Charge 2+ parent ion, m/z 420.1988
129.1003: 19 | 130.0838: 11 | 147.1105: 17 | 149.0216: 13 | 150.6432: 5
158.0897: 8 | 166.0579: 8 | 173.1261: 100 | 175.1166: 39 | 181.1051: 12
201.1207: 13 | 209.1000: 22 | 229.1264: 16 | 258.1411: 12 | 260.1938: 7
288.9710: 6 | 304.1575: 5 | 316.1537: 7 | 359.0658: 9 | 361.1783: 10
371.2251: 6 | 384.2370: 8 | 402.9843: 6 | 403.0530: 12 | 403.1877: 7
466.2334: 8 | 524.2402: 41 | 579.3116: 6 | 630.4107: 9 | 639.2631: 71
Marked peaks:
  175.1166 y1
  304.1575 y2
  361.1783 y3
  524.2402 y4
  639.2631 y5
  201.1207 b2
  158.0897 y1-NH3
  173.1261 a2
Assignment: SLDYGER - 98%
Chemical formula: C35H54N10O14 | Precursor error: +1.1 ppm | Matched intensity: 56% | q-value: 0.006 | Neutral mass: 838.383 Da | Order not shown by the fragments: S1-L2

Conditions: Sample conditions: organism: Nicotiana benthamiana. The protease used was trypsin. These are HCD spectra acquired on Orbitrap Exploris 480.